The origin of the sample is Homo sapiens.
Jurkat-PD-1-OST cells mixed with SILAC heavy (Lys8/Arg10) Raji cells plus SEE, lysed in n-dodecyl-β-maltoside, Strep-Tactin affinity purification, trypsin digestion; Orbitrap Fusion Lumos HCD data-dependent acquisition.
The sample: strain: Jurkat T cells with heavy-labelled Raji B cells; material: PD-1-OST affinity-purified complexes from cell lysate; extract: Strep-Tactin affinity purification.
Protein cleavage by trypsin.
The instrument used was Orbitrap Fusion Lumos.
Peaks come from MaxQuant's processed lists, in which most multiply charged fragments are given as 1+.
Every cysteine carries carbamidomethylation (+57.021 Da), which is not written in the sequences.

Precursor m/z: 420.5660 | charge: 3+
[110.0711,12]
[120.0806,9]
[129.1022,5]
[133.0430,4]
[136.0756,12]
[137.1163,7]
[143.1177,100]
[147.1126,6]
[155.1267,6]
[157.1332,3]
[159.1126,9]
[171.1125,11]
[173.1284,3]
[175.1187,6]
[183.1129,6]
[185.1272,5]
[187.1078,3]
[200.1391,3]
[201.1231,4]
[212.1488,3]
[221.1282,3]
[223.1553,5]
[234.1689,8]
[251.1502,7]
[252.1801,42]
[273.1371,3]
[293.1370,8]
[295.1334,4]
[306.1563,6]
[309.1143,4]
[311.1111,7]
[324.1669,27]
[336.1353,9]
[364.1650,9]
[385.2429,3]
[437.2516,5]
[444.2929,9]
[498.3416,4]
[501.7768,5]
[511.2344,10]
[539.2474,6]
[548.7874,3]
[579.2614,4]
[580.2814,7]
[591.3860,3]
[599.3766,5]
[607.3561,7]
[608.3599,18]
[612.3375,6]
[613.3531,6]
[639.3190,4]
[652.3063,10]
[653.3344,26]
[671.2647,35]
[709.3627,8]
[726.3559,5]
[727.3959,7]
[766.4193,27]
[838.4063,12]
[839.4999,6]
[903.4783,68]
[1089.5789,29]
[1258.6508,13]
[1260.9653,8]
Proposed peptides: {"GISVHISNAEPK(+8)": "confident, 99%"}
Mods: a heavy SILAC label on K12
Calculated monoisotopic mass: 1258.6761 Da
Bonds covered: 7 of 11
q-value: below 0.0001
Organism: Homo sapiens
Residues whose order the peaks leave open: G1-I2, S7-E10
Explained peaks:
[110.0711,12] = immonium H
[120.0806,9] = none
[129.1022,5] = none
[133.0430,4] = none
[136.0756,12] = none
[137.1163,7] = y1-H2O
[143.1177,100] = a2
[147.1126,6] = none
[155.1267,6] = y1
[157.1332,3] = none
[159.1126,9] = SV-CO internal
[171.1125,11] = b2
[173.1284,3] = IS-CO internal
[175.1187,6] = none
[183.1129,6] = IS-H2O internal
[185.1272,5] = none
[187.1078,3] = SV internal
[200.1391,3] = none
[201.1231,4] = IS internal
[212.1488,3] = none
[221.1282,3] = none
[223.1553,5] = HI-CO internal
[234.1689,8] = y2-H2O
[251.1502,7] = HI internal
[252.1801,42] = y2
[273.1371,3] = none
[293.1370,8] = none
[295.1334,4] = none
[306.1563,6] = SVH-H2O internal
[309.1143,4] = none
[311.1111,7] = none
[324.1669,27] = SVH internal
[336.1353,9] = none
[364.1650,9] = none
[385.2429,3] = none
[437.2516,5] = ISVH internal
[444.2929,9] = none
[498.3416,4] = none
[501.7768,5] = y9^2+
[511.2344,10] = none
[539.2474,6] = none
[548.7874,3] = none
[579.2614,4] = none
[580.2814,7] = none
[591.3860,3] = none
[599.3766,5] = none
[607.3561,7] = b6
[608.3599,18] = none
[612.3375,6] = none
[613.3531,6] = none
[639.3190,4] = none
[652.3063,10] = none
[653.3344,26] = y6
[671.2647,35] = none
[709.3627,8] = none
[726.3559,5] = none
[727.3959,7] = none
[766.4193,27] = y7
[838.4063,12] = none
[839.4999,6] = none
[903.4783,68] = y8
[1089.5789,29] = y10
[1258.6508,13] = none
[1260.9653,8] = none